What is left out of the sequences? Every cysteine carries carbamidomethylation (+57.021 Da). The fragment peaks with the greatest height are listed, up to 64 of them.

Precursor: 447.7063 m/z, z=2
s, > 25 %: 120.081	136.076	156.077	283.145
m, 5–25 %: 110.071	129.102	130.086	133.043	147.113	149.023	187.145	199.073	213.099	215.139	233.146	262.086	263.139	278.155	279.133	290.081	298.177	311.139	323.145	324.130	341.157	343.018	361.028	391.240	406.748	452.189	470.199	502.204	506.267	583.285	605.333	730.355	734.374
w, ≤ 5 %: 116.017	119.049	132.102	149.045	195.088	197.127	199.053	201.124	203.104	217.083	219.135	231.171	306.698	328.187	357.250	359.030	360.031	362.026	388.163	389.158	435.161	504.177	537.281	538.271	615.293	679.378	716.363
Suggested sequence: CEVDLMK, highly likely
Chemical formula: C36H63N9O13S2
Mass error: -0.7 ppm
Explained intensity: 15%
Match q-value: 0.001
Source protein: Annexin (anxa2b, A8E5G1)
Residues: 295-301
Precursor neutral mass: 893.398 Da
Order not fixed by the main ion series: none
Ions assigned: 129.102 y1-H2O+ | 130.086 y1-NH3+ | 133.043 a1+ | 147.113 y1+ | 262.086 a2+ | 278.155 y2+ | 290.081 b2+ | 391.240 y3+ | 504.177 b4+ | 506.267 y4+ | 605.333 y5+ | 716.363 y6-H2O+ | 734.374 y6+

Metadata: Sampled organism(s): Danio rerio. Experimental condition: material: gut; genotype: wild type. Digestion enzyme: trypsin. Fragmentation by HCD; spectra measured on Orbitrap Exploris 480.